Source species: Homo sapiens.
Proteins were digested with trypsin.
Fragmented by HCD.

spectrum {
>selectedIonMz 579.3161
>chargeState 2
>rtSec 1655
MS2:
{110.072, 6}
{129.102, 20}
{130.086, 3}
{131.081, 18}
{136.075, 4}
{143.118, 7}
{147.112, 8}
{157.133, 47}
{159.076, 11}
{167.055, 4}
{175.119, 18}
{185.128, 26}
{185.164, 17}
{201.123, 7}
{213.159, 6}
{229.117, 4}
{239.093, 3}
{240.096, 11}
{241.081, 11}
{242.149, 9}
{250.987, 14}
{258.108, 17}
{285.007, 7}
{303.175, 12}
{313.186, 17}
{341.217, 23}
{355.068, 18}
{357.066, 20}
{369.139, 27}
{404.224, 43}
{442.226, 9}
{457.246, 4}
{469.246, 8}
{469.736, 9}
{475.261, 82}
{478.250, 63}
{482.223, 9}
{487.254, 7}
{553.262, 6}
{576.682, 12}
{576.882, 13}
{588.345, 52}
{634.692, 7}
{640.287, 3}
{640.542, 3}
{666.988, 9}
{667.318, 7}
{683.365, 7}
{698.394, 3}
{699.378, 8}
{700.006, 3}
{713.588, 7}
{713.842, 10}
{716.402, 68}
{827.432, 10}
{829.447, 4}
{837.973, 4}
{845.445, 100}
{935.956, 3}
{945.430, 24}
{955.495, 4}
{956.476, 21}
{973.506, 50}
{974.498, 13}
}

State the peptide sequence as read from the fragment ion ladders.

A neutral mass of 1156.618 Da follows from the precursor at m/z 579.3161 with charge 2+.

y series read C-terminus first; origin at water plus a proton (19.018):
y1 175.119: +156.101 = R
y2 303.175: +128.056 = Q
y3 404.224: +101.049 = T
y4 475.261: +71.037 = A
y5 588.345: +113.084 = L/I
y6 716.402: +128.057 = Q
y7 845.445: +129.043 = E
y8 973.506: +128.061 = Q
Taking the last y ion from MH+ leaves 184.12 = tentatively A + L/I, order unknown

b series, N-terminal end first, starting from the mass of a proton (1.007):
b2 185.128: +184.121 = tentatively A + L/I, order unknown
b3 313.186: +128.058 = Q
b4 442.226: +129.040 = E
b6 683.365: +241.139 = tentatively L/I + Q, order unknown

These singly charged ions give only part of the sequence: [184.121]QEQLATQR. L is written for L/I.

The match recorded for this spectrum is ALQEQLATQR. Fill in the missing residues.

184.121: AL, 184.121 by calculation
Calculated mass 1156.620 Da; observed 1156.618 Da.

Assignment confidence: 99%
Ions assigned:
m/z 157.133: a2+
m/z 175.119: y1+
m/z 185.128: b2+
m/z 240.096: internal QE-H2O
m/z 242.149: internal LQ
m/z 258.108: internal QE
m/z 303.175: y2+
m/z 313.186: b3+
m/z 404.224: y3+
m/z 442.226: b4+
m/z 457.246: y4-H2O+
m/z 475.261: y4+
m/z 478.250: y8-H2O++
m/z 487.254: y8++
m/z 553.262: b5-NH3+
m/z 588.345: y5+
m/z 683.365: b6+
m/z 698.394: y6-H2O+
m/z 699.378: y6-NH3+
m/z 716.402: y6+
m/z 827.432: y7-H2O+
m/z 845.445: y7+
m/z 955.495: y8-H2O+
m/z 956.476: y8-NH3+
m/z 973.506: y8+